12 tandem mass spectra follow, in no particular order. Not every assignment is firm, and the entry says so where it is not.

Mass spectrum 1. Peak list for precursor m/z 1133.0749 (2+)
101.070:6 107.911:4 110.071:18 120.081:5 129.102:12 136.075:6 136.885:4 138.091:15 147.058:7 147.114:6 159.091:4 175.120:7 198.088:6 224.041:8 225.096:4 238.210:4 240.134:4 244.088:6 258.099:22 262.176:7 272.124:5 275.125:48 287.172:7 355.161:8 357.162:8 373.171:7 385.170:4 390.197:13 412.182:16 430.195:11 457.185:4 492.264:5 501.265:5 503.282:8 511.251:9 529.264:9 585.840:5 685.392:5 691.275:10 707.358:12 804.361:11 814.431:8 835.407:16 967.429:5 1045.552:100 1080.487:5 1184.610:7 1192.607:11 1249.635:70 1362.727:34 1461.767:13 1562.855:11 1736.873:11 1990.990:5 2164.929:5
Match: GTGVDVC[+71.0371]TVIGFPLGANTTE[+14.0157]TK
ID confidence: 25%
Assignments:
m/z 147.114: y1
m/z 492.264: y4
m/z 707.358: y6
m/z 835.407: y8
m/z 1045.552: y10
m/z 1192.607: y11
m/z 1249.635: y12
m/z 1362.727: y13
m/z 1461.767: y14
m/z 1562.855: y15
m/z 1736.873: y16
m/z 430.195: b5
m/z 529.264: b6
m/z 804.361: b8
m/z 129.102: y1-H2O
m/z 198.088: b3-H2O
m/z 412.182: b5-H2O
m/z 511.251: b6-H2O
m/z 501.265: a6
m/z 272.124: int(GVD)
m/z 373.171: int(TGVD)
m/z 120.081: imm(F)

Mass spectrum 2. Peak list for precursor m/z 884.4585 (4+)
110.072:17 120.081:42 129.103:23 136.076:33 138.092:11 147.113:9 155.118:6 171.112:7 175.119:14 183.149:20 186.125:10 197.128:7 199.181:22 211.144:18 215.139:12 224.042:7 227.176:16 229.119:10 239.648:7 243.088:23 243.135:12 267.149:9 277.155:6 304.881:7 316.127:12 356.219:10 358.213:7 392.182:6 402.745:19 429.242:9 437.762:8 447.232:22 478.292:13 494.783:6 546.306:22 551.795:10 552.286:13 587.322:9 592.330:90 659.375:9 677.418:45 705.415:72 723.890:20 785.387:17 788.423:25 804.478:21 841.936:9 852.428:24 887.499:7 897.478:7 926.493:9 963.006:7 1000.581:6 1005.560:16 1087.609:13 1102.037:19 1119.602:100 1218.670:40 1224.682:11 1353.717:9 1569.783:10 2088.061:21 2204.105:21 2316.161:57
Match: RIAHNIVSNNVLDYLELSEEHSLVEIVANSR as its M+1 isotope
ID confidence: 90%
Mods: none; Chemical formula: C153H249N45O51; Cleavages seen: 22 of 30; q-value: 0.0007
Assignments:
m/z 175.119: y1
m/z 447.232: y4
m/z 546.306: y5
m/z 659.375: y6
m/z 788.423: y7
m/z 887.499: y8
m/z 1000.581: y9
m/z 1087.609: y10
m/z 1224.682: y11
m/z 1353.717: y12
m/z 1569.783: y14
m/z 785.387: y14²⁺
m/z 841.936: y15²⁺
m/z 963.006: y17²⁺
m/z 2088.061: y18
m/z 1102.037: y19²⁺
m/z 2316.161: y20
m/z 478.292: b4
m/z 239.648: b4²⁺
m/z 592.330: b5
m/z 705.415: b6
m/z 804.478: b7
m/z 402.745: b7²⁺
m/z 1005.560: b9
m/z 1119.602: b10
m/z 1218.670: b11
m/z 723.890: b13²⁺
m/z 926.493: b16²⁺
m/z 551.795: b10-NH3²⁺
m/z 677.418: a6
m/z 171.112: int(VA)
m/z 215.139: int(LE-CO)
m/z 229.119: int(LD)
m/z 243.135: int(LE)
m/z 277.155: int(YL)
m/z 316.127: int(SNN)
m/z 356.219: int(LEL)
m/z 392.182: int(LDY)
m/z 110.072: imm(H)
m/z 136.076: imm(Y)

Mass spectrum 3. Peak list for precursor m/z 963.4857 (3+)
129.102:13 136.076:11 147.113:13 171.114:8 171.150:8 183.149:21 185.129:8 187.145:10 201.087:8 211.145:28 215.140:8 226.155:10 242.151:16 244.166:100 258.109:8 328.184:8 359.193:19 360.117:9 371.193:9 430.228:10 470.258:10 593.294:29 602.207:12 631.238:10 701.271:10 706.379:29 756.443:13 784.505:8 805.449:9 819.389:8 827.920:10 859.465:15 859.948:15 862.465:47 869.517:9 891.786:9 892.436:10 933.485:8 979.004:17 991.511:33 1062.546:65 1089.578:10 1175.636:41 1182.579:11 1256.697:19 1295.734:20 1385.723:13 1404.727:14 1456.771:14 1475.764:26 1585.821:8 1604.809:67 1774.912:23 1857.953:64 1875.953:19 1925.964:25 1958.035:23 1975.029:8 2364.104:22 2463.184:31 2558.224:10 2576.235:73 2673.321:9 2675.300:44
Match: ITPLVGDYVVYQAENDKEGYLMEIK as its M+1 isotope
ID confidence: 55%
Assignments:
m/z 147.113: y1
m/z 2364.104: y20
m/z 1182.579: y20²⁺
m/z 2463.184: y21
m/z 2576.235: y22
m/z 2673.321: y23
m/z 215.140: b2
m/z 859.465: b8
m/z 129.102: y1-H2O
m/z 2558.224: y22-H2O
m/z 187.145: a2
m/z 136.076: imm(Y)

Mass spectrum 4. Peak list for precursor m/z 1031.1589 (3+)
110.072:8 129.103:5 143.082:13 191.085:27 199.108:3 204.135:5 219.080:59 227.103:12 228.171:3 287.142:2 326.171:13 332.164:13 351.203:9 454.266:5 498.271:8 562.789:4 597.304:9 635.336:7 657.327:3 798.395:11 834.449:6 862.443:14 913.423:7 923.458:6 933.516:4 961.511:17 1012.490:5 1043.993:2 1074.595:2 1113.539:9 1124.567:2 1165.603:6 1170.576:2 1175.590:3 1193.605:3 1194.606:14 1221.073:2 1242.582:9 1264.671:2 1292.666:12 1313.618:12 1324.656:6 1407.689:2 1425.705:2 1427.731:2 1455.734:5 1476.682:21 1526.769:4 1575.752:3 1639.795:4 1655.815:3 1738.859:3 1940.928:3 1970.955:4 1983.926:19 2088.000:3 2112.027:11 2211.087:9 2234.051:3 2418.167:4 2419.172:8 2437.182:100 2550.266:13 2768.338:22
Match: not identified

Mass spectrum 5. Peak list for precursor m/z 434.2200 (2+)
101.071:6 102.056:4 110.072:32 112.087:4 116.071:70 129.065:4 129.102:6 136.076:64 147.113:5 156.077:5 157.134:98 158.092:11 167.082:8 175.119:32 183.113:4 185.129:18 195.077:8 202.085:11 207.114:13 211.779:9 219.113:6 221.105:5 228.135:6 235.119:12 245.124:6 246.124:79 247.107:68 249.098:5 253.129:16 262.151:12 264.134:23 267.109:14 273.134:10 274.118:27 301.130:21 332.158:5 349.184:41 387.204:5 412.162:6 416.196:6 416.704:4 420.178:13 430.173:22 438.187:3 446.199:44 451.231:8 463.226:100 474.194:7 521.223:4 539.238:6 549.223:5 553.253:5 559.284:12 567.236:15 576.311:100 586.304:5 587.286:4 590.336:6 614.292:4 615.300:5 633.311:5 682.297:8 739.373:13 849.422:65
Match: QYLNSSR
ID confidence: 99%
Mods: none; Chemical formula: C36H58N12O13; Precursor mass error: +0.9 ppm; Cleavages seen: 6 of 6; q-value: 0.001
Assignments:
m/z 175.119: y1
m/z 262.151: y2
m/z 349.184: y3
m/z 463.226: y4
m/z 576.311: y5
m/z 739.373: y6
m/z 158.092: y1-NH3
m/z 245.124: y2-NH3
m/z 332.158: y3-NH3
m/z 446.199: y4-NH3
m/z 559.284: y5-NH3
m/z 274.118: b2-H2O
m/z 387.204: b3-H2O
m/z 101.071: a1
m/z 264.134: a2
m/z 228.135: int(LN)
m/z 112.087: imm(R-NH3)
m/z 136.076: imm(Y)

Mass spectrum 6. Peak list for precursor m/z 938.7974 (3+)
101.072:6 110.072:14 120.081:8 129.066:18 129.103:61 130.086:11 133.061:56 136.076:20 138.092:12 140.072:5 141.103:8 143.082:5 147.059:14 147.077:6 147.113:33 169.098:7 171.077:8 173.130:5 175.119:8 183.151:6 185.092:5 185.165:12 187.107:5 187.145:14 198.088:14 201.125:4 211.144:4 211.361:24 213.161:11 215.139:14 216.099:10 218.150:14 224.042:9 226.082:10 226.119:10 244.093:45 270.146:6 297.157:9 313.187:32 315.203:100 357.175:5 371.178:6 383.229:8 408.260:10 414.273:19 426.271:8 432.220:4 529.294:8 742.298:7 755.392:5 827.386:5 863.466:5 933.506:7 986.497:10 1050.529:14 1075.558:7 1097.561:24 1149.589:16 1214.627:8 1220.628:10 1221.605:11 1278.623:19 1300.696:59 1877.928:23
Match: N[+0.9840]QGGDSSIVDDPSKLPQAAYQIDVPAK
ID confidence: 70%
Also possible: NQ[+0.9840]GGDSSIVDDPSKLPQAAYQIDVPAK (20%)
Positional isomers that this scan does not fully resolve.
Assignments (top candidate):
m/z 147.113: y1
m/z 218.150: y2
m/z 315.203: y3
m/z 414.273: y4
m/z 529.294: y5
m/z 933.506: y8
m/z 1075.558: y10
m/z 1300.696: y12
m/z 863.466: y16²⁺
m/z 244.093: b2
m/z 129.103: y1-H2O
m/z 130.086: y1-NH3
m/z 201.125: y2-NH3
m/z 313.187: y6-NH3²⁺
m/z 1220.628: y23-NH3²⁺
m/z 226.082: b2-H2O
m/z 742.298: b8-H2O
m/z 216.099: a2
m/z 141.103: int(PA-CO)
m/z 143.082: int(AA)
m/z 169.098: int(PA)
m/z 183.151: int(LP-CO)
m/z 185.092: int(PS)
m/z 185.165: int(IV-CO)
m/z 211.144: int(LP)
m/z 213.161: int(IV)
m/z 226.119: int(PQ)
m/z 297.157: int(PQA)
m/z 357.175: int(QID)
m/z 426.271: int(PSKL)
m/z 101.072: imm(Q)
m/z 136.076: imm(Y)

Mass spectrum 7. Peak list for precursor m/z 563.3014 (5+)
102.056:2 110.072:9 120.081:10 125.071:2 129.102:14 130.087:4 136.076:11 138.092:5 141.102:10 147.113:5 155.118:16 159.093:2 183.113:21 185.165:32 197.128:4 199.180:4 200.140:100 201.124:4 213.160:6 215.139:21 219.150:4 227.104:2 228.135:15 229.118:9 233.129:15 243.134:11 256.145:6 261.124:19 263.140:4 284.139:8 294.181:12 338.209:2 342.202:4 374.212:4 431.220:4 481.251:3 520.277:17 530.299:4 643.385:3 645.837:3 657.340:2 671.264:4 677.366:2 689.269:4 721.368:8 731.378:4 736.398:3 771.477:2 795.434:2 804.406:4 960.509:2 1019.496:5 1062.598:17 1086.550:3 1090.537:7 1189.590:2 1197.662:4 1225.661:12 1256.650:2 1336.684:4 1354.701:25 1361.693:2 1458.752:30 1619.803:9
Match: LVEIIELKDHPWFVASQFHPEFK as its M+3 isotope
ID confidence: 99%
Mods: none; Chemical formula: C136H197N31O34; Cleavages seen: 10 of 22; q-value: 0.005
Assignments:
m/z 147.113: y1
m/z 294.181: y2
m/z 520.277: y4
m/z 657.340: y5
m/z 804.406: y6
m/z 1019.496: y8
m/z 1090.537: y9
m/z 1619.803: y13
m/z 213.160: b2
m/z 342.202: b3
m/z 129.102: y1-H2O
m/z 130.087: y1-NH3
m/z 185.165: a2
m/z 102.056: imm(E)
m/z 110.072: imm(H)
m/z 120.081: imm(F)
m/z 159.093: imm(W)

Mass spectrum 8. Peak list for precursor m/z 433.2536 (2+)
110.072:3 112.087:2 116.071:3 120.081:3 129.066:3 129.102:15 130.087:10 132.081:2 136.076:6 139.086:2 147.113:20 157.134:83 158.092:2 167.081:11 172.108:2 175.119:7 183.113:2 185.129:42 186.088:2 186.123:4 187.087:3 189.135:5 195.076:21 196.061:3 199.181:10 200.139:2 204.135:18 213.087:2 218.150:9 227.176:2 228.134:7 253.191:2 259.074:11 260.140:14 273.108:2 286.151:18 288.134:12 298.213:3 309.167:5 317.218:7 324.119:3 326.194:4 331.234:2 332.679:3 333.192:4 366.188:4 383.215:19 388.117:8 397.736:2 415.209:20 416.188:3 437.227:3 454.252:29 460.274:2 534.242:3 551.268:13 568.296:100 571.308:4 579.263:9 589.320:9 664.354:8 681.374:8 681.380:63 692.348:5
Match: ALINAGHR[+14.0157]
ID confidence: 90%
Mods: methylation on R8; Chemical formula: C37H64N14O10; Precursor mass error: -0.4 ppm; Cleavages seen: 7 of 7; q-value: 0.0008
Assignments:
m/z 189.135: y1
m/z 326.194: y2
m/z 383.215: y3
m/z 454.252: y4
m/z 568.296: y5
m/z 681.380: y6
m/z 397.736: y7²⁺
m/z 185.129: b2
m/z 298.213: b3
m/z 172.108: y1-NH3
m/z 309.167: y2-NH3
m/z 366.188: y3-NH3
m/z 437.227: y4-NH3
m/z 551.268: y5-NH3
m/z 664.354: y6-NH3
m/z 332.679: y6-NH3²⁺
m/z 157.134: a2
m/z 129.066: int(AG)
m/z 158.092: int(NA-CO)
m/z 186.088: int(NA)
m/z 199.181: int(LI-CO)
m/z 200.139: int(IN-CO)
m/z 227.176: int(LI)
m/z 228.134: int(IN)
m/z 110.072: imm(H)

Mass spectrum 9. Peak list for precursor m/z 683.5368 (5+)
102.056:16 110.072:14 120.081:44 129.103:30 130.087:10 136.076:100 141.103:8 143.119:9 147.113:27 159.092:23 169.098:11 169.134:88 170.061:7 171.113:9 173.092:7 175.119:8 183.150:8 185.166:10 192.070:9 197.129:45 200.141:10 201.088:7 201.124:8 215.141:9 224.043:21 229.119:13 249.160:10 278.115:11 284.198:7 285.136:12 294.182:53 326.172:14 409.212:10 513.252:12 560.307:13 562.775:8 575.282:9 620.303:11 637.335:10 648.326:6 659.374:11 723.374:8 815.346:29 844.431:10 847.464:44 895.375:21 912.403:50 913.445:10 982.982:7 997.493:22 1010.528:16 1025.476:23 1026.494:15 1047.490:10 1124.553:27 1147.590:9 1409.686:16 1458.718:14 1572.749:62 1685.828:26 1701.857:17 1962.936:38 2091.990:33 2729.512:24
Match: WFTHNEPIVPVEGGYLYDFHYPNKVDFK as its M+2 isotope
ID confidence: 99%
Mods: none; Chemical formula: C165H223N37O43; Cleavages seen: 15 of 27; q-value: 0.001
Assignments:
m/z 147.113: y1
m/z 294.182: y2
m/z 409.212: y3
m/z 847.464: y7
m/z 1010.528: y8
m/z 1147.590: y9
m/z 1409.686: y11
m/z 1572.749: y12
m/z 1685.828: y13
m/z 1962.936: y16
m/z 2091.990: y17
m/z 815.346: b6
m/z 912.403: b7
m/z 1025.476: b8
m/z 513.252: b8²⁺
m/z 1124.553: b9
m/z 562.775: b9²⁺
m/z 129.103: y1-H2O
m/z 130.087: y1-NH3
m/z 895.375: b7-NH3
m/z 997.493: a8
m/z 169.134: int(VP-CO)
m/z 197.129: int(VP)
m/z 201.124: int(VE-CO)
m/z 229.119: int(VE)
m/z 278.115: int(GGY)
m/z 285.136: int(FH)
m/z 326.172: int(PVE)
m/z 102.056: imm(E)
m/z 110.072: imm(H)
m/z 120.081: imm(F)
m/z 136.076: imm(Y)
m/z 159.092: imm(W)

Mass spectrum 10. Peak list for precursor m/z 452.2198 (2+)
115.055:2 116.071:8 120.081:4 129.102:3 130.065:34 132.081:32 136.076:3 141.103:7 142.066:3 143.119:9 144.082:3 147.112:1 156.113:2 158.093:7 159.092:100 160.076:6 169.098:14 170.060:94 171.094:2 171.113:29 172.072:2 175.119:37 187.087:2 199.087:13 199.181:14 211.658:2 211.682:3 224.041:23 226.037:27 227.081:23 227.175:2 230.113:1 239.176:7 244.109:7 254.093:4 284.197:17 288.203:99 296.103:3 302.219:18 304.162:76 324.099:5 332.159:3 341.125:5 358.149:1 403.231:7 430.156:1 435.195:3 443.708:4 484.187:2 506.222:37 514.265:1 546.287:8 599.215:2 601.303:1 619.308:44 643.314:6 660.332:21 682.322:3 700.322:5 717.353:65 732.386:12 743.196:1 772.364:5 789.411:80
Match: WGNE[+14.0157]DLR
ID confidence: 90%
Mods: methylation on E4; Chemical formula: C39H58N12O13; Precursor mass error: +0.5 ppm; Cleavages seen: 6 of 6; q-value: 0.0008
Assignments:
m/z 175.119: y1
m/z 288.203: y2
m/z 403.231: y3
m/z 546.287: y4
m/z 660.332: y5
m/z 717.353: y6
m/z 244.109: b2
m/z 358.149: b3
m/z 158.093: y1-NH3
m/z 700.322: y6-NH3
m/z 341.125: b3-NH3
m/z 484.187: b4-NH3
m/z 599.215: b5-NH3
m/z 443.708: precursor-NH3²⁺
m/z 430.156: int(GNE[+14.0157]D)
m/z 159.092: imm(W)

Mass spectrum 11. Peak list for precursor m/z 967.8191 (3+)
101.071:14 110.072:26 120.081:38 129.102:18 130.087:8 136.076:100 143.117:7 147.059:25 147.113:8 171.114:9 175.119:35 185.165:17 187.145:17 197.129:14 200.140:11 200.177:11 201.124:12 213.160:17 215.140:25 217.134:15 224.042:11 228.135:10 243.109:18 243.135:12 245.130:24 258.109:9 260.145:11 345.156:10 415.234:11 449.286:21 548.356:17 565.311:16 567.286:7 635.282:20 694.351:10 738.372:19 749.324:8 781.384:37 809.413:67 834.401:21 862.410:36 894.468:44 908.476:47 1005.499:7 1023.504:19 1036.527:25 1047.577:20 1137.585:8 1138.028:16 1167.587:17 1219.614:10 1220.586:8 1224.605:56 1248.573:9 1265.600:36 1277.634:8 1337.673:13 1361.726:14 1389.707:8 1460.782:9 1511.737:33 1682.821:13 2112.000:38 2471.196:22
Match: YAREN[+0.9840]NIPFLGIC[+71.0371]LGMQVASIEYAR as its M+1 isotope
ID confidence: 85%
Also possible: YARENN[+0.9840]IPFLGIC[+71.0371]LGMQVASIEYAR as its M+1 isotope (5%)
Assignments (top candidate):
m/z 175.119: y1
m/z 738.372: y6
m/z 809.413: y7
m/z 908.476: y8
m/z 1036.527: y9
m/z 1167.587: y10
m/z 1224.605: y11
m/z 1337.673: y12
m/z 1511.737: y13
m/z 635.282: b5
m/z 749.324: b6
m/z 862.410: b7
m/z 1219.614: b10
m/z 1389.707: b12
m/z 1361.726: a12
m/z 143.117: int(LG-CO)
m/z 171.114: int(LG)
m/z 200.140: int(NI-CO)
m/z 201.124: int(SI)
m/z 215.140: int(IE-CO)
m/z 217.134: int(PF-CO)
m/z 228.135: int(NI)
m/z 243.135: int(IE)
m/z 245.130: int(PF)
m/z 415.234: int(PFLG)
m/z 101.071: imm(Q)
m/z 120.081: imm(F)
m/z 136.076: imm(Y)

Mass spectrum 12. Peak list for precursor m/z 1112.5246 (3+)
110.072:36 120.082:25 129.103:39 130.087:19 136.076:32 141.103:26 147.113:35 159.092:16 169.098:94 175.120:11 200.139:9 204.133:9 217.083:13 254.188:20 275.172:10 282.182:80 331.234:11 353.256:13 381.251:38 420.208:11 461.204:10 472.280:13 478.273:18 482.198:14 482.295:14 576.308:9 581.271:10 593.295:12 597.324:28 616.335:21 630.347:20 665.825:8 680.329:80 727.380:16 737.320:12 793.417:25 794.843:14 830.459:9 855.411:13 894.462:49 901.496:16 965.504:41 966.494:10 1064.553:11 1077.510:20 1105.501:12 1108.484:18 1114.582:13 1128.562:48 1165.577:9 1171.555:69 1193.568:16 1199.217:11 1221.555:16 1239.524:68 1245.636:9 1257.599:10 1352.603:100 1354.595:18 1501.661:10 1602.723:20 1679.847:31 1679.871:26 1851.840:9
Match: AKYEDGDTDLMIPAIVTDEEYATISDM[+15.9949]AIK as its M+1 isotope
ID confidence: 99%
Mods: oxidation on M27; Chemical formula: C144H228N32O54S2; Cleavages seen: 16 of 29; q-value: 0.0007
Assignments:
m/z 147.113: y1
m/z 331.234: y3
m/z 478.273: y4
m/z 593.295: y5
m/z 680.329: y6
m/z 793.417: y7
m/z 894.462: y8
m/z 965.504: y9
m/z 1128.562: y10
m/z 1257.599: y11
m/z 1501.661: y13
m/z 1602.723: y14
m/z 200.139: b2
m/z 1108.484: b10
m/z 1239.524: b11
m/z 1352.603: b12
m/z 129.103: y1-H2O
m/z 130.087: y1-NH3
m/z 616.335: y6-CH4SO
m/z 830.459: y8-CH4SO
m/z 901.496: y9-CH4SO
m/z 282.182: int(IPA)
m/z 381.251: int(PAIV)
m/z 461.204: int(TDLM)
m/z 482.295: int(PAIVT)
m/z 597.324: int(PAIVTD)
m/z 136.076: imm(Y)

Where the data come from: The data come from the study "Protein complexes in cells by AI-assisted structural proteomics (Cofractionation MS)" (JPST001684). Material from Bacillus subtilis subsp. subtilis str. 168 was analysed. The digest was prepared with trypsin. The measurements were made on Q Exactive.